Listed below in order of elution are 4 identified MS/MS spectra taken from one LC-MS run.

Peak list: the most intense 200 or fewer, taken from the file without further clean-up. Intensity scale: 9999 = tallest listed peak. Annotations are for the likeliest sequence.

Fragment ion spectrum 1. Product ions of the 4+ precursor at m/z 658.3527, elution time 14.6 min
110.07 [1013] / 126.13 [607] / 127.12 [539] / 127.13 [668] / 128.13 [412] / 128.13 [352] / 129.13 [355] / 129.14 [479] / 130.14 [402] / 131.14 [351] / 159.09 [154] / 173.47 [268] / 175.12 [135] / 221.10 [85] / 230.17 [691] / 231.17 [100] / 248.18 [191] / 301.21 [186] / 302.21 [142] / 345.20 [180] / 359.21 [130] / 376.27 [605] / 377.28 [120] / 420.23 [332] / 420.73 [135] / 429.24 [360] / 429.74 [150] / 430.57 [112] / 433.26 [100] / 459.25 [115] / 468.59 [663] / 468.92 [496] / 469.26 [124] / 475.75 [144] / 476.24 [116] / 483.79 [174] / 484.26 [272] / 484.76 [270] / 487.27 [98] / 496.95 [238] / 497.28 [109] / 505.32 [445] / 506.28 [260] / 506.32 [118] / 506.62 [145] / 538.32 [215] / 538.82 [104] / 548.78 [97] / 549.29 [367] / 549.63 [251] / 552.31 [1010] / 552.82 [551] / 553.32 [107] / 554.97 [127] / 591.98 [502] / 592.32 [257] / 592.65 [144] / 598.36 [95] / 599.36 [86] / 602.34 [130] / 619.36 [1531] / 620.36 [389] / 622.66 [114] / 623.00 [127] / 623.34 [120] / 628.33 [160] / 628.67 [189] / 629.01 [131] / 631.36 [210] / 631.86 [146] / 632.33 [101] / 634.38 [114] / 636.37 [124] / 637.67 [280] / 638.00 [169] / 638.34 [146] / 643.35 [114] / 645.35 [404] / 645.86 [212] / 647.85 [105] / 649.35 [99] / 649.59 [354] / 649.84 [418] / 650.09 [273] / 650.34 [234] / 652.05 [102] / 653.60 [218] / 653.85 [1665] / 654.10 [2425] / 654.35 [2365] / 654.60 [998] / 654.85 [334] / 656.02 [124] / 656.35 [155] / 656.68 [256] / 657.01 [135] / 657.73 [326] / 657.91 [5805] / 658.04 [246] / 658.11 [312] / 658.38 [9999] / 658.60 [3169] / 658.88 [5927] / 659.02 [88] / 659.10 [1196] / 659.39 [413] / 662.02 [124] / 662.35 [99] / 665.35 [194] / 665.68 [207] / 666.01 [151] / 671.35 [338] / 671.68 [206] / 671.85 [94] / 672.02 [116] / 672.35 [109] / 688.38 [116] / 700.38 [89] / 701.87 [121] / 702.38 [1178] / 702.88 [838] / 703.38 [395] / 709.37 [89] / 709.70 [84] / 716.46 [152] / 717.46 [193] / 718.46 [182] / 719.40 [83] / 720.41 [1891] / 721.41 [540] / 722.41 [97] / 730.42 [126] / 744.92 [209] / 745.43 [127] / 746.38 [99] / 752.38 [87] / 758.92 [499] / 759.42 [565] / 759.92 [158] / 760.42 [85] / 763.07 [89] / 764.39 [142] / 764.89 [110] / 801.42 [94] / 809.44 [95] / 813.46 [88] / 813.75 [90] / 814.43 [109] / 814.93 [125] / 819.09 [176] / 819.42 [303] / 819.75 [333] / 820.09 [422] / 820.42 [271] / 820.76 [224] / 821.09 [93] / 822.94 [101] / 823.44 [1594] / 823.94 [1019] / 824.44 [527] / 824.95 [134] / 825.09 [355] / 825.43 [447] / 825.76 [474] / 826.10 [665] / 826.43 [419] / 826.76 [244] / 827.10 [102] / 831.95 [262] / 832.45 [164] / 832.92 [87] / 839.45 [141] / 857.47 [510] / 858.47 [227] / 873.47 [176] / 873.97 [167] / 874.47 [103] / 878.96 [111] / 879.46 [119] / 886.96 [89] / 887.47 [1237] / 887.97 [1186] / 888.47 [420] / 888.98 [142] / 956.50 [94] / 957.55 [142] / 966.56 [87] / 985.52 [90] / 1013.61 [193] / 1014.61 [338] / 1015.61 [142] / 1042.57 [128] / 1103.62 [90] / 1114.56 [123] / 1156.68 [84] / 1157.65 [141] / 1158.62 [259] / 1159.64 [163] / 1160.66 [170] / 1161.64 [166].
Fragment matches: 376.27 (y_1) | 505.32 (y_2) | 619.36 (y_3) | 720.41 (y_4) | 857.47 (y_5) | 429.24 (y_5²⁺) | 985.52 (y_6) | 1114.56 (y_7) | 671.35 (y_9²⁺) | 764.39 (y_10²⁺) | 832.92 (y_11²⁺) | 345.20 (b_1) | 433.26 (b_3²⁺) | 966.56 (b_4) | 483.79 (b_4²⁺) | 1103.62 (b_5) | 552.31 (b_5²⁺) | 645.35 (b_6²⁺) | 430.57 (b_6³⁺) | 702.38 (b_7²⁺) | 468.59 (b_7³⁺) | 758.92 (b_8²⁺) | 506.28 (b_8³⁺) | 823.44 (b_9²⁺) | 549.29 (b_9³⁺) | 887.47 (b_10²⁺) | 591.98 (b_10³⁺) | 637.67 (b_11³⁺) | 709.37 (b_13³⁺) | 752.38 (b_14³⁺) | 602.34 (y_3-NH3) | 839.45 (y_5-H2O) | 420.23 (y_5-H2O²⁺) | 484.26 (y_6-H2O²⁺) | 548.78 (y_7-H2O²⁺) | 814.43 (b_9-H2O²⁺) | 814.93 (b_9-NH3²⁺) | 878.96 (b_10-NH3²⁺) | 653.85 (precursor-H2O⁴⁺) | 654.10 (precursor-NH3⁴⁺) | 110.07 (imm. H) | 159.09 (imm. W) | 230.17 (whole tag) | 126.13 (tag reporter) | 127.12 (tag reporter) | 127.13 (tag reporter) | 128.13 (tag reporter) | 128.13 (tag reporter) | 129.13 (tag reporter) | 129.14 (tag reporter) | 130.14 (tag reporter) | 131.14 (tag reporter) | 231.17 (whole tag isotope) | 377.28 (y_1 isotope) | 420.73 (y_5-H2O²⁺ isotope) | 429.74 (y_5²⁺ isotope) | 468.92 (b_7³⁺ isotope) | 469.26 (b_7³⁺ 2nd isotope) | 484.76 (y_6-H2O²⁺ isotope) | 506.32 (y_2 isotope) | 506.62 (b_8³⁺ isotope) | 549.63 (b_9³⁺ isotope) | 552.82 (b_5²⁺ isotope) | 553.32 (b_5²⁺ 2nd isotope) | 592.32 (b_10³⁺ isotope) | 592.65 (b_10³⁺ 2nd isotope) | 620.36 (y_3 isotope) | 638.00 (b_11³⁺ isotope) | 638.34 (b_11³⁺ 2nd isotope) | 645.86 (b_6²⁺ isotope) | 654.35 (precursor-NH3⁴⁺ isotope) | 654.60 (precursor-NH3⁴⁺ 2nd isotope) | 654.85 (precursor-NH3⁴⁺ 3rd isotope) | 671.85 (y_9²⁺ isotope) | 672.35 (y_9²⁺ 2nd isotope) | 702.88 (b_7²⁺ isotope) | 703.38 (b_7²⁺ 2nd isotope) | 709.70 (b_13³⁺ isotope) | 721.41 (y_4 isotope) | 722.41 (y_4 2nd isotope) | 759.42 (b_8²⁺ isotope) | 759.92 (b_8²⁺ 2nd isotope) | 760.42 (b_8²⁺ 3rd isotope) | 764.89 (y_10²⁺ isotope) | 823.94 (b_9²⁺ isotope) | 824.44 (b_9²⁺ 2nd isotope) | 824.95 (b_9²⁺ 3rd isotope) | 858.47 (y_5 isotope) | 879.46 (b_10-NH3²⁺ isotope) | 887.97 (b_10²⁺ isotope) | 888.47 (b_10²⁺ 2nd isotope) | 888.98 (b_10²⁺ 3rd isotope)
Best candidate: [TMT6plex]-DK[TMT6plex]YTHWNIEQHTNEK[TMT6plex], firm, 99%
Mass error: -1.5 ppm; Precursor neutral mass: 2629.382 Da
Apparently also in the isolation window: [TMT6plex]-EQVGGLTQVR/2 at m/z 658.38, with 175.12 (y_1) | 487.27 (b_2) | 700.38 (b_5) | 730.42 (y_7) | 813.46 (b_6) | 957.55 (y_9) | 1042.57 (b_8)

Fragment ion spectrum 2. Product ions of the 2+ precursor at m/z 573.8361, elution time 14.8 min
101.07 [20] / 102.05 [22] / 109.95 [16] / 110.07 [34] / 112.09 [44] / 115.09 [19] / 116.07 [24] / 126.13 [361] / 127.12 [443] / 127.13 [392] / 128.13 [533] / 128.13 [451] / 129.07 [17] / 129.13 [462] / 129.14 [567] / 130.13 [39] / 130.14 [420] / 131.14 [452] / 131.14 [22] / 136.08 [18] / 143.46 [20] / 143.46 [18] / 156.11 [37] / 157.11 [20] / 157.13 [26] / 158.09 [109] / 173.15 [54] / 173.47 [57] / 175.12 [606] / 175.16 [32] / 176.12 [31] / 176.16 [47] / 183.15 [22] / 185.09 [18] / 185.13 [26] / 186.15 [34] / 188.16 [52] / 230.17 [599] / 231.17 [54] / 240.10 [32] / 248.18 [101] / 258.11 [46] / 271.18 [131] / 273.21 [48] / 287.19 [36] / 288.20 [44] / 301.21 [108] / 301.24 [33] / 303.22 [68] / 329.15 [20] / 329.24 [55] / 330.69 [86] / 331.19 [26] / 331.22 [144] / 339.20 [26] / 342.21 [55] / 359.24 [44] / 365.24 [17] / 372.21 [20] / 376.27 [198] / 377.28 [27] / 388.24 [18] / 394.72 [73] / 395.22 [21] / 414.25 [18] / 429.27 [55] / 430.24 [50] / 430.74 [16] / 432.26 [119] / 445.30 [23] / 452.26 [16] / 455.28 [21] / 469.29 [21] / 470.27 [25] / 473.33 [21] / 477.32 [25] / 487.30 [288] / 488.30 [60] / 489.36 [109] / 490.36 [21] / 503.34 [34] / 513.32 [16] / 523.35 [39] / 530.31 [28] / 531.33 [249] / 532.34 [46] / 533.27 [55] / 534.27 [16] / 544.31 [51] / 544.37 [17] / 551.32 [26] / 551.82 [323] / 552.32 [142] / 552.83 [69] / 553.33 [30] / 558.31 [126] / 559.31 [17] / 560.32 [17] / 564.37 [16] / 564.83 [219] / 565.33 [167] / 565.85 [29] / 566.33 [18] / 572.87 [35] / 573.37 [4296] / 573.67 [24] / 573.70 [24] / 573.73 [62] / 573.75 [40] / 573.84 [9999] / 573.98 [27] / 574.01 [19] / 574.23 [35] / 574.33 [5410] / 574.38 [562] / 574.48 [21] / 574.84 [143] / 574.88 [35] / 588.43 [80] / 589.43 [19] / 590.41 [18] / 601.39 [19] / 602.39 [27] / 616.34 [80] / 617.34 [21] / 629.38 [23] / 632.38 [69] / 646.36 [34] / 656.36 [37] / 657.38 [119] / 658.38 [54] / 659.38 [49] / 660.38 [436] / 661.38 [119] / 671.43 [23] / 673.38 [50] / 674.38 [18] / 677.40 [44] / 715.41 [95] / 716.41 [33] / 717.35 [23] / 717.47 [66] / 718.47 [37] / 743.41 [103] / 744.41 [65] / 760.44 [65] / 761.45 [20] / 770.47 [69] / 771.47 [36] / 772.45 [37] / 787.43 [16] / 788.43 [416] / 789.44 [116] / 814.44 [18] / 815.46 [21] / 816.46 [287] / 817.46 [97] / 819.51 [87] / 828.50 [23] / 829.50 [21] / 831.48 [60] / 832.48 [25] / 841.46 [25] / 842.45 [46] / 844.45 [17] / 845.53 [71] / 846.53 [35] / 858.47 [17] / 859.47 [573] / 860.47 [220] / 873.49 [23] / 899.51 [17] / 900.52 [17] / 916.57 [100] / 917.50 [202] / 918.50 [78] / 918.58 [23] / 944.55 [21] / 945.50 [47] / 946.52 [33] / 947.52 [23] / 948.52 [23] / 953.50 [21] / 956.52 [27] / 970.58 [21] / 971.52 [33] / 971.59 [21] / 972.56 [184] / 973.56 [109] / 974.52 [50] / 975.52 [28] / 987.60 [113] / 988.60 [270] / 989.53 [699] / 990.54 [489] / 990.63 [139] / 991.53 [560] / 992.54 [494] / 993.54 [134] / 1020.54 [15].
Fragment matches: 175.12 (y_1) | 288.20 (y_2) | 359.24 (y_3) | 487.30 (y_4) | 616.34 (y_5) | 715.41 (y_6) | 816.46 (y_7) | 331.22 (b_1) | 432.26 (b_2) | 531.33 (b_3) | 660.38 (b_4) | 788.43 (b_5) | 859.47 (b_6) | 972.56 (b_7) | 157.11 (y_1-H2O) | 158.09 (y_1-NH3) | 271.18 (y_2-NH3) | 342.21 (y_3-NH3) | 469.29 (y_4-H2O) | 470.27 (y_4-NH3) | 414.25 (b_2-H2O) | 513.32 (b_3-H2O) | 841.46 (b_6-H2O) | 842.45 (b_6-NH3) | 303.22 (a_1) | 503.34 (a_3) | 632.38 (a_4) | 760.44 (a_5) | 831.48 (a_6) | 564.83 (precursor-H2O²⁺) | 573.84 (precursor²⁺) | 329.15 (internal EQA) | 101.07 (imm. Q) | 102.05 (imm. E) | 112.09 (imm. R-NH3) | 230.17 (whole tag) | 126.13 (tag reporter) | 127.12 (tag reporter) | 127.13 (tag reporter) | 128.13 (tag reporter) | 128.13 (tag reporter) | 129.13 (tag reporter) | 129.14 (tag reporter) | 130.13 (tag reporter) | 130.14 (tag reporter) | 131.14 (tag reporter) | 131.14 (tag reporter) | 176.12 (y_1 isotope) | 231.17 (whole tag isotope) | 488.30 (y_4 isotope) | 532.34 (b_3 isotope) | 565.33 (precursor-H2O²⁺ isotope) | 617.34 (y_5 isotope) | 661.38 (b_4 isotope) | 716.41 (y_6 isotope) | 761.45 (a_5 isotope) | 789.44 (b_5 isotope) | 817.46 (y_7 isotope) | 832.48 (a_6 isotope) | 860.47 (b_6 isotope) | 973.56 (b_7 isotope)
Best candidate: [TMT6plex]-TTVEQALR, firm, 99%
Mass error: -2.7 ppm; Precursor neutral mass: 1145.658 Da

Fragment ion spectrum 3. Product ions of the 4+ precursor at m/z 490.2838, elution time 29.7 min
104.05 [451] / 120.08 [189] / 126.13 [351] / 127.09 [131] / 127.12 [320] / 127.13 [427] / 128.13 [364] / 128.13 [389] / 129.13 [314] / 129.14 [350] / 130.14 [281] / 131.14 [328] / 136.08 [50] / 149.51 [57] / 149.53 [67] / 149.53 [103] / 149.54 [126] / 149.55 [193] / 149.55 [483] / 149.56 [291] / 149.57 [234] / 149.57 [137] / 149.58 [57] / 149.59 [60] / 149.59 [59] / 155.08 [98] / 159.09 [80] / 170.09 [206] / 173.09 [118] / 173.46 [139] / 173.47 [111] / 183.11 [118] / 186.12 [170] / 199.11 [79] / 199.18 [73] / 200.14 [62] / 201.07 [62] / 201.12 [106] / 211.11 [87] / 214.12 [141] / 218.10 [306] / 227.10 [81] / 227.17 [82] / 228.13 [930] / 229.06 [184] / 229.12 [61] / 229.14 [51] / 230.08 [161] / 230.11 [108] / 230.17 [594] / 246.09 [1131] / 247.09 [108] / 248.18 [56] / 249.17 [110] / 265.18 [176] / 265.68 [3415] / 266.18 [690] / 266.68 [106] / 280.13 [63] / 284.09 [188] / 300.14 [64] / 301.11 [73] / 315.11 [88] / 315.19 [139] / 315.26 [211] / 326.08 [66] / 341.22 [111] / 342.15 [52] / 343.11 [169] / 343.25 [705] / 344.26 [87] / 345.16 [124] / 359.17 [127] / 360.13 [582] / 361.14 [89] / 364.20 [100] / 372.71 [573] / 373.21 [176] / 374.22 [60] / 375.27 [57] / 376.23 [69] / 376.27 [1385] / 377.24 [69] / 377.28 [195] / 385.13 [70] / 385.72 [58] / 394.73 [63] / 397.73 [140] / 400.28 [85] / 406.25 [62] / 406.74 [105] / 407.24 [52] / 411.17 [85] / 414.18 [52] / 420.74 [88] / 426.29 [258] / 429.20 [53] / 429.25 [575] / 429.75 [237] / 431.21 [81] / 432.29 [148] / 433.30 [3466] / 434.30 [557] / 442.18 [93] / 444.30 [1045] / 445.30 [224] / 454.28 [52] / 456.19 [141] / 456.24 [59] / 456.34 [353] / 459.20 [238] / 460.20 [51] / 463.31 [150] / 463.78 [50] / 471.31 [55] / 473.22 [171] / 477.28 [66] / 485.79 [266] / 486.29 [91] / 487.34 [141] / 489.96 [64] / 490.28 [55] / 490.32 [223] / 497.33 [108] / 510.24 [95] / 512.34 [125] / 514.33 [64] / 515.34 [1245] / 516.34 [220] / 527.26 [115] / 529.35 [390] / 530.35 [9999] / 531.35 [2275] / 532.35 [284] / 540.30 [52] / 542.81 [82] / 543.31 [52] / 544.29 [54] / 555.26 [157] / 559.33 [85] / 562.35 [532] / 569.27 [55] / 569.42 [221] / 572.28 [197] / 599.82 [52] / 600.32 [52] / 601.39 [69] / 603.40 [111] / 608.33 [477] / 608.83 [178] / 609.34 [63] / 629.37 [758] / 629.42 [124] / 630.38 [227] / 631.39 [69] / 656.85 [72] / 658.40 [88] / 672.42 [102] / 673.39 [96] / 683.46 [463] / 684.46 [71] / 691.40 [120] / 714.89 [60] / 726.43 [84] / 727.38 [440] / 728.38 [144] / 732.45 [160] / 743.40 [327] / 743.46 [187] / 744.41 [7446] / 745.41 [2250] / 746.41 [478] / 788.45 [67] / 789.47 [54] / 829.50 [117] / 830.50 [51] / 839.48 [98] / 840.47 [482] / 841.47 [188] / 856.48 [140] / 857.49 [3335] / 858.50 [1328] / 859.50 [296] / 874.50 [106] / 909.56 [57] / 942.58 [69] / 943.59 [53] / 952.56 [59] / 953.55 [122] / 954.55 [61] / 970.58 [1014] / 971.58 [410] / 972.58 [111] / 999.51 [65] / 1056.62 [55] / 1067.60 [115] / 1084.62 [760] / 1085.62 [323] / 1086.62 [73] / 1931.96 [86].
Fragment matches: 376.27 (y_1) | 433.30 (y_2) | 530.35 (y_3) | 265.68 (y_3²⁺) | 629.42 (y_4) | 743.46 (y_5) | 874.50 (y_6) | 343.25 (b_1) | 444.30 (b_2) | 515.34 (b_3) | 744.41 (b_5) | 857.49 (b_6) | 970.58 (b_7) | 1084.62 (b_8) | 512.34 (y_3-H2O) | 726.43 (y_5-NH3) | 426.29 (b_2-H2O) | 497.33 (b_3-H2O) | 727.38 (b_5-NH3) | 839.48 (b_6-H2O) | 840.47 (b_6-NH3) | 952.56 (b_7-H2O) | 953.55 (b_7-NH3) | 1067.60 (b_8-NH3) | 315.26 (a_1) | 487.34 (a_3) | 829.50 (a_6) | 942.58 (a_7) | 1056.62 (a_8) | 127.09 (internal PG-CO) | 155.08 (internal PG) | 173.09 (internal TA) | 186.12 (internal NV-CO) | 199.18 (internal LL-CO) | 200.14 (internal LN-CO) | 201.12 (internal DL-CO) | 214.12 (internal NV) | 218.10 (internal NM-CO) | 227.17 (internal LL) | 228.13 (internal LN) | 229.12 (internal DL) | 230.08 (internal ND) | 246.09 (internal NM) | 301.11 (internal AND) | 341.22 (internal LLN) | 345.16 (internal MNV) | 359.17 (internal LNM) | 360.13 (internal NMN) | 456.24 (internal NDLL) | 459.20 (internal NMNV) | 473.22 (internal LNMN) | 104.05 (imm. M) | 230.17 (whole tag) | 126.13 (tag reporter) | 127.12 (tag reporter) | 127.13 (tag reporter) | 128.13 (tag reporter) | 128.13 (tag reporter) | 129.13 (tag reporter) | 129.14 (tag reporter) | 130.14 (tag reporter) | 131.14 (tag reporter) | 229.14 (internal LN isotope) | 247.09 (internal NM isotope) | 266.18 (y_3²⁺ isotope) | 266.68 (y_3²⁺ 2nd isotope) | 344.26 (b_1 isotope) | 361.14 (internal NMN isotope) | 377.28 (y_1 isotope) | 434.30 (y_2 isotope) | 445.30 (b_2 isotope) | 460.20 (internal NMNV isotope) | 516.34 (b_3 isotope) | 531.35 (y_3 isotope) | 532.35 (y_3 2nd isotope) | 728.38 (b_5-NH3 isotope) | 745.41 (b_5 isotope) | 746.41 (b_5 2nd isotope) | 830.50 (a_6 isotope) | 841.47 (b_6-NH3 isotope) | 858.50 (b_6 isotope) | 859.50 (b_6 2nd isotope) | 943.59 (a_7 isotope) | 954.55 (b_7-NH3 isotope) | 971.58 (b_7 isotope) | 972.58 (b_7 2nd isotope) | 1085.62 (b_8 isotope) | 1086.62 (b_8 2nd isotope)
Best candidate: [TMT6plex]-ITANDLLNMNVPGK[TMT6plex], firm, 99%
Mass error: -0.6 ppm; Precursor neutral mass: 1957.106 Da

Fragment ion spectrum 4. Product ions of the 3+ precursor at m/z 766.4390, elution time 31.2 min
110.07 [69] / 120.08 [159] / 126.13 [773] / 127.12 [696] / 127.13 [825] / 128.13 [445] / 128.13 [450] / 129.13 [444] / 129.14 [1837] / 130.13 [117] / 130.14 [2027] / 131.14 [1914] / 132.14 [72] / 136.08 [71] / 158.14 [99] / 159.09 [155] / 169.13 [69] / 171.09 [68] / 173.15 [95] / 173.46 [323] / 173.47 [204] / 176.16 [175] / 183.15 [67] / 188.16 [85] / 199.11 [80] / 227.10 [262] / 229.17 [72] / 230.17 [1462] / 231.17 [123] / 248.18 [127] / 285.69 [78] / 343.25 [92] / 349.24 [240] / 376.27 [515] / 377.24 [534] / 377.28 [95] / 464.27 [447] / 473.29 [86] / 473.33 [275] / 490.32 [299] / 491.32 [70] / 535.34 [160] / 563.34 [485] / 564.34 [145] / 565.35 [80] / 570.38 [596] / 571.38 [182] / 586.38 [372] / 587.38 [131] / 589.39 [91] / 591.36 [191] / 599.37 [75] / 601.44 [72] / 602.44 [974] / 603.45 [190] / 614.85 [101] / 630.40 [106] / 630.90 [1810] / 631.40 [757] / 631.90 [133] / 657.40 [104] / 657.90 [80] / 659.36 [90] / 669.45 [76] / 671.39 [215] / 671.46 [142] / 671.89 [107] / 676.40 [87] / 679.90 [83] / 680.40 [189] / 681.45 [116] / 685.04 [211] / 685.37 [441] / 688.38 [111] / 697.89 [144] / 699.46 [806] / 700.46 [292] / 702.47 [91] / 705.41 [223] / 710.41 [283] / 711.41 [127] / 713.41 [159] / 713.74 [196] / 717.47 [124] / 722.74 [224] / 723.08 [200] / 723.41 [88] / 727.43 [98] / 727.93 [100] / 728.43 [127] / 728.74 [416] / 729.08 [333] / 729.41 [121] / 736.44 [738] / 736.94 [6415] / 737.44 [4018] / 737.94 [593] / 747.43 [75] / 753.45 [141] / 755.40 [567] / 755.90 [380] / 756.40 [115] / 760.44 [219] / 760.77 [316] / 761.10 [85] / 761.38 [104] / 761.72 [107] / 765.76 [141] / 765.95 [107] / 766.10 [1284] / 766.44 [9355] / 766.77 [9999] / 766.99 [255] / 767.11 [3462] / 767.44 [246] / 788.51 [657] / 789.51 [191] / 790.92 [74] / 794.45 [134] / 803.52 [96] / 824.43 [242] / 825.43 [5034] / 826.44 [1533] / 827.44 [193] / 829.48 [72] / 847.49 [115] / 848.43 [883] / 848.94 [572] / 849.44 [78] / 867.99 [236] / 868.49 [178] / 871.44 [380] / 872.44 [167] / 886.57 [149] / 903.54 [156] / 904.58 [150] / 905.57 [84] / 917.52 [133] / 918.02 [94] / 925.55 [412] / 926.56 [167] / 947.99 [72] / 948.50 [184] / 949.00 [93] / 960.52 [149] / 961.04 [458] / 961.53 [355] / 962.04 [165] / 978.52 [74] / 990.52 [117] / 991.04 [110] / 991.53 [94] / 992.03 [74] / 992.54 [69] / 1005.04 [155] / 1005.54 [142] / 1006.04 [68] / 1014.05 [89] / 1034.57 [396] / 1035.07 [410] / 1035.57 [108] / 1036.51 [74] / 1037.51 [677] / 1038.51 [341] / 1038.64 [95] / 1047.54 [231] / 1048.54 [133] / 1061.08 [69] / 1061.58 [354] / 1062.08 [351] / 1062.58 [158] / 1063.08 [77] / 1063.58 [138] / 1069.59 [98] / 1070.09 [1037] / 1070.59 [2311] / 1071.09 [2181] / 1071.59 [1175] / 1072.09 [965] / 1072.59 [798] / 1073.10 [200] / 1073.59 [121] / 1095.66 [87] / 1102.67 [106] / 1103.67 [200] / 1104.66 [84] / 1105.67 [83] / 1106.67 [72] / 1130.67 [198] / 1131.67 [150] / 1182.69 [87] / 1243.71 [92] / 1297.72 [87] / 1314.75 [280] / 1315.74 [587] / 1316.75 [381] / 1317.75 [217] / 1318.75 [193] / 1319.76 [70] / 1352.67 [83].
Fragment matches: 602.44 (y_3) | 717.47 (y_4) | 788.51 (y_5) | 630.90 (y_7²⁺) | 736.94 (y_9²⁺) | 794.45 (y_10²⁺) | 867.99 (y_11²⁺) | 917.52 (y_12²⁺) | 961.04 (y_13²⁺) | 377.24 (b_1) | 464.27 (b_2) | 563.34 (b_3) | 710.41 (b_4) | 825.43 (b_5) | 1037.51 (b_7) | 697.89 (b_8²⁺) | 755.40 (b_9²⁺) | 790.92 (b_10²⁺) | 848.43 (b_11²⁺) | 699.46 (y_4-H2O) | 679.90 (y_8-NH3²⁺) | 727.93 (y_9-H2O²⁺) | 728.43 (y_9-NH3²⁺) | 349.24 (a_1) | 535.34 (a_3) | 760.44 (precursor-H2O³⁺) | 766.44 (precursor³⁺) | 473.29 (internal DK[TMT6plex]) | 586.38 (internal DK[TMT6plex]L) | 659.36 (internal DK[TMT6plex]DA) | 685.37 (internal DPDK[TMT6plex]) | 756.40 (internal PDK[TMT6plex]DA) | 871.44 (internal PDK[TMT6plex]DAD) | 120.08 (imm. F) | 230.17 (whole tag) | 126.13 (tag reporter) | 127.12 (tag reporter) | 127.13 (tag reporter) | 128.13 (tag reporter) | 128.13 (tag reporter) | 129.13 (tag reporter) | 129.14 (tag reporter) | 130.13 (tag reporter) | 130.14 (tag reporter) | 131.14 (tag reporter) | 132.14 (tag reporter isotope) | 231.17 (whole tag isotope) | 564.34 (b_3 isotope) | 587.38 (internal DK[TMT6plex]L isotope) | 603.45 (y_3 isotope) | 631.40 (y_7²⁺ isotope) | 631.90 (y_7²⁺ 2nd isotope) | 700.46 (y_4-H2O isotope) | 711.41 (b_4 isotope) | 737.44 (y_9²⁺ isotope) | 737.94 (y_9²⁺ 2nd isotope) | 755.90 (b_9²⁺ isotope) | 760.77 (precursor-H2O³⁺ isotope) | 761.10 (precursor-H2O³⁺ 2nd isotope) | 766.77 (precursor³⁺ isotope) | 767.11 (precursor³⁺ 2nd isotope) | 767.44 (precursor³⁺ 3rd isotope) | 789.51 (y_5 isotope) | 826.44 (b_5 isotope) | 827.44 (b_5 2nd isotope) | 848.94 (b_11²⁺ isotope) | 849.44 (b_11²⁺ 2nd isotope) | 868.49 (y_11²⁺ isotope) | 872.44 (internal PDK[TMT6plex]DAD isotope) | 918.02 (y_12²⁺ isotope) | 961.53 (y_13²⁺ isotope) | 962.04 (y_13²⁺ 2nd isotope) | 1038.51 (b_7 isotope)
Best candidate: [TMT6plex]-FSVFDPDK[TMT6plex]DADK[TMT6plex]LL, firm, 99%
Mass error: +1.2 ppm; Precursor neutral mass: 2296.295 Da

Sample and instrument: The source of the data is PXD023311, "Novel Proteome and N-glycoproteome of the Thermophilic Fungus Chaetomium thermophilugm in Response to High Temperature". Organism(s): Thermochaetoides thermophila. Proteins were proteolysed with trypsin. Peptides were fragmented with HCD and the spectra were recorded on Q Exactive Plus.